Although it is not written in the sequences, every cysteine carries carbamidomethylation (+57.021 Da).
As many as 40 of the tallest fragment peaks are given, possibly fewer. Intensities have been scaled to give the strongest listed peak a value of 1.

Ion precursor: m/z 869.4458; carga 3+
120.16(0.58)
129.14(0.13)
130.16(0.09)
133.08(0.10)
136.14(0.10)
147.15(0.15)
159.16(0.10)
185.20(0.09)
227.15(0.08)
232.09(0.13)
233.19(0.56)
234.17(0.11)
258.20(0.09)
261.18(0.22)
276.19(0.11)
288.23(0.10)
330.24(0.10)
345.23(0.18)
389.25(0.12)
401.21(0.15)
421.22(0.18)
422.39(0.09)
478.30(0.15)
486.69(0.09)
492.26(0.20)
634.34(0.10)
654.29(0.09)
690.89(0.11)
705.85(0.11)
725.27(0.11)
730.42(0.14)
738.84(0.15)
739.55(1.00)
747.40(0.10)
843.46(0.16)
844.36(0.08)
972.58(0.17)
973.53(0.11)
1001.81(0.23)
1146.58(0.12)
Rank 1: FLCAIPAAHNYAMSSPGALGVFLAK [90%]
Formula: C120H184N30O31S2
Monoisotopic mass: 2605.3185 Da
Mass error: -1.1 ppm
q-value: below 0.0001
Observed mass: 2605.316 Da
Order not fixed by the main ion series: F1-L2, P6-M13, P16-A18, G20-V21, F22-A24
Assignments: {"imm(F)": 120.16, "a2": 233.19, "y20 2+": 1001.81, "b2": 261.18, "b4": 492.26, "b3": 421.22, "y10": 972.58, "y1": 147.15, "y4": 478.30, "y1-H2O": 129.14, "y12": 1146.58, "y10 13C": 973.53, "y21 3+": 705.85, "y6": 634.34, "y7": 747.40, "imm(Y)": 136.14}

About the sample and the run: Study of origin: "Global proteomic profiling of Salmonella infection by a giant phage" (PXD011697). The sample originates from Salmonella phage SPN3US. Experimental condition: material: cells; medium: M9CA medium with glucose. Cleavage enzyme: trypsin. Data were collected on Orbitrap Fusion Lumos. The fragment scans are low resolution (about ±0.5 m/z).